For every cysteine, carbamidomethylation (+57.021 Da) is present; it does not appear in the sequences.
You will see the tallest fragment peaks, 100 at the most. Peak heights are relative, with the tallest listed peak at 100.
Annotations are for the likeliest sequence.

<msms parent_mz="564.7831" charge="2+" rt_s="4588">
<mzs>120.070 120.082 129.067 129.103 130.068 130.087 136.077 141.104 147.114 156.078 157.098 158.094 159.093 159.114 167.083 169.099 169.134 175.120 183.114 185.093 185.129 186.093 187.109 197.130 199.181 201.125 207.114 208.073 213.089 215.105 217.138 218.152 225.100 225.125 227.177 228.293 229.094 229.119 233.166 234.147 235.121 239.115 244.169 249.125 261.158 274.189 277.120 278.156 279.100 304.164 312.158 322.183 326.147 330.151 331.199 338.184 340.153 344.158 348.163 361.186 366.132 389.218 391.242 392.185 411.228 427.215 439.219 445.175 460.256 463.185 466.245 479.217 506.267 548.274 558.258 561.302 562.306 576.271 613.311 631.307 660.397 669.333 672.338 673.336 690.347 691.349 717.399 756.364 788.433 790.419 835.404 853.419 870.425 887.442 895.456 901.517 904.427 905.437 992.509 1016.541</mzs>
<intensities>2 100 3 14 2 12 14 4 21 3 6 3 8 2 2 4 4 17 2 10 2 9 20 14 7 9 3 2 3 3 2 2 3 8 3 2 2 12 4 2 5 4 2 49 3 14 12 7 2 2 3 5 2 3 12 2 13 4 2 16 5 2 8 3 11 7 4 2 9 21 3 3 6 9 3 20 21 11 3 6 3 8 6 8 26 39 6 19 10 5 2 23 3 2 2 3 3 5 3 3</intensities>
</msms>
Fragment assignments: 158.094: y1-NH3 | 175.120: y1 | 197.130: a2 | 207.114: b2-H2O | 225.125: b2 | 304.164: y2 | 312.158: a3 | 340.153: b3 | 344.158: y3-NH3 | 361.186: y3 | 411.228: a4 | 439.219: b4 | 460.256: y4 | 561.302: y5 | 672.338: y6-H2O | 690.347: y6
Candidates:
* [Gln->pyro-Glu]-QIDVETVGER | 0.99
Formula: C47H77N13O19
Calculated monoisotopic mass: 1127.5459 Da
Intensity explained: 19%
Backbone bonds with an ion: 8 of 9
Organism: Bombyx mori

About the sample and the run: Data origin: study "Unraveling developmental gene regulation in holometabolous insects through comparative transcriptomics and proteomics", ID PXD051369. Sample from Bombyx mori. The sample: material: whole animal; time: egg, freshly laid (white); stage: egg. Enzyme: trypsin. These are HCD spectra acquired on Orbitrap Exploris 480.